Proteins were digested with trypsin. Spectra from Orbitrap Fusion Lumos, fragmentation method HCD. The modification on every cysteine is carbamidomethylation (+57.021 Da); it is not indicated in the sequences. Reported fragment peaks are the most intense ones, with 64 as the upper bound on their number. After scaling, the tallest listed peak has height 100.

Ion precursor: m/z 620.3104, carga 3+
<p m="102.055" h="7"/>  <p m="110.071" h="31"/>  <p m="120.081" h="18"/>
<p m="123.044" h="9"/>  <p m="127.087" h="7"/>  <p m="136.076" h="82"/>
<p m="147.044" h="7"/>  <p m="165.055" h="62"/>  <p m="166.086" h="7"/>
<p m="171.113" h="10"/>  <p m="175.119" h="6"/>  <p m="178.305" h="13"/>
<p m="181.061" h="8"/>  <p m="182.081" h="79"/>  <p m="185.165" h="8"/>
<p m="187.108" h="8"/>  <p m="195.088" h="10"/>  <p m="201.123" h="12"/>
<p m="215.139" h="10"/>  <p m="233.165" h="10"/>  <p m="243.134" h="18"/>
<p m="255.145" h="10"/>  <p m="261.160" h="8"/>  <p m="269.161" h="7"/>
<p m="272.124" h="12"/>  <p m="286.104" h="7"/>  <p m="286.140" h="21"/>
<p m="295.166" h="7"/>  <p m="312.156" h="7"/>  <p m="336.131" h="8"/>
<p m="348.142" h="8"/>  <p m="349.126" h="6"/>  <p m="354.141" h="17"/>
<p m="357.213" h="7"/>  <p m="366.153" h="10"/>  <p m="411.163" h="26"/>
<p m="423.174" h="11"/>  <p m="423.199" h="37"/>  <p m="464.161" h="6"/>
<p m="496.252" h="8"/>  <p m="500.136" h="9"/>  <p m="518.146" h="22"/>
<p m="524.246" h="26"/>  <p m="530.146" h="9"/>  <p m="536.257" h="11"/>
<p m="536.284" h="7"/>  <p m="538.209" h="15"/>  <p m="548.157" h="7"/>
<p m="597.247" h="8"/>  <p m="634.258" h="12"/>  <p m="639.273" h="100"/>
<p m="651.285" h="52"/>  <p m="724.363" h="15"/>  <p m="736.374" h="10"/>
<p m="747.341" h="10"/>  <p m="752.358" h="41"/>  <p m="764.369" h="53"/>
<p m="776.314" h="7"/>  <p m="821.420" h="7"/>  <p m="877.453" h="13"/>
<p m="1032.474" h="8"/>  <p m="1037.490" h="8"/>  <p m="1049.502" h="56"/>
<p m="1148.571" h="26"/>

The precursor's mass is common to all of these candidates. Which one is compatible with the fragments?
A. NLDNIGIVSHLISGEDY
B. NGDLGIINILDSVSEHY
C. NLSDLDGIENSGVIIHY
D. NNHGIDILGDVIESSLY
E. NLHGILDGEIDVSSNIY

Option D: NNHGIDILGDVIESSLY. How many b and y ions match? 1 for A, 1 for B, 1 for C, 10 for D and 2 for E.

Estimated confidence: high, 99%
Assigned peaks:
  136.08 immonium Y
  182.08 y1+
  1049.50 b10+
  764.37 b7+
  651.29 b6+
  423.20 internal HGID
  110.07 immonium H
  1148.57 b11+
  286.14 internal GID
  243.13 internal IE
  877.45 b8+
  634.26 b6-NH3+
  201.12 internal SL
  272.12 internal GDV
  536.26 b5+
  423.17 b4+
  747.34 b7-NH3+
  736.37 a7+
  215.14 internal IE-CO
  195.09 internal HG
  171.11 internal GI
  366.15 b3+
  1032.47 b10-NH3+
  348.14 b3-H2O+
  295.17 y2+
  102.06 immonium E
  349.13 b3-NH3+